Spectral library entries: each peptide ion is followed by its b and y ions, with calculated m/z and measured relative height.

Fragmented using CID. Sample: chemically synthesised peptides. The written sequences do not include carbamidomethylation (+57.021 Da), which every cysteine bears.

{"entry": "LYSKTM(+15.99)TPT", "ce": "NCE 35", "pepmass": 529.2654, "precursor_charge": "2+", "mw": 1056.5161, "data": [[217.118, 21, "y2"], [277.155, 31, "b2"], [318.166, 8, "y3"], [364.187, 5, "b3"], [465.201, 2, "y4"], [469.736, 28, "b8^2"], [472.723, 8, "y8^2"], [492.282, 2, "b4"], [566.249, 2, "y5"], [694.344, 7, "y6"], [740.365, 8, "b6"], [781.376, 100, "y7"], [841.412, 33, "b7"], [938.465, 2, "b8"], [944.439, 5, "y8"]]}

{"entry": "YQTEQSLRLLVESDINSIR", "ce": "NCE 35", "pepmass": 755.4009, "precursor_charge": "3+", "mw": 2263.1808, "data": [[245.143, 1, "y4^2"], [288.203, 3, "y2"], [292.129, 6, "b2"], [359.198, 4, "y6^2"], [375.235, 6, "y3"], [393.177, 3, "b3"], [402.714, 4, "y7^2"], [467.235, 4, "y8^2"], [489.278, 15, "y4"], [503.751, 5, "b8^2"], [516.770, 5, "y9^2"], [522.219, 5, "b4"], [560.293, 23, "b9^2"], [573.312, 4, "y10^2"], [602.362, 35, "y5"], [616.835, 28, "b10^2"], [629.854, 4, "y11^2"], [650.278, 7, "b5"], [666.370, 46, "b11^2"], [707.904, 10, "y12^2"], [717.389, 36, "y6"], [730.891, 32, "b12^2"], [737.310, 100, "b6"], [764.446, 2, "y13^2"], [774.407, 9, "b13^2"], [804.421, 26, "y7"], [807.962, 10, "y14^2"], [831.920, 40, "b14^2"], [850.394, 1, "b7"], [871.992, 11, "y15^2"], [888.462, 16, "b15^2"], [933.464, 42, "y8"], [936.513, 8, "y16^2"], [945.484, 15, "b16^2"], [987.037, 62, "y17^2"], [989.000, 12, "b17^2"], [1006.495, 11, "b8"], [1032.532, 39, "y9"], [1045.542, 15, "b18^2"], [1051.066, 6, "y18^2"], [1119.579, 4, "b9"], [1145.616, 5, "y10"], [1232.663, 9, "b10"], [1258.700, 4, "y11"], [1331.732, 5, "b11"]]}

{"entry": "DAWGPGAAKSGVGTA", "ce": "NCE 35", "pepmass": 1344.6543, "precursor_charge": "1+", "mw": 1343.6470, "data": [[527.225, 1, "b5"], [619.341, 21, "y7"], [655.283, 12, "b7"], [690.378, 16, "y8"], [726.321, 25, "b8"], [761.415, 5, "y9"], [818.437, 4, "y10"], [854.416, 8, "b9"], [915.489, 43, "y11"], [941.448, 27, "b10"], [972.511, 64, "y12"], [998.469, 11, "b11"], [1097.537, 53, "b12"], [1154.559, 7, "b13"], [1158.590, 40, "y13"], [1229.627, 100, "y14"], [1255.607, 40, "b14"]]}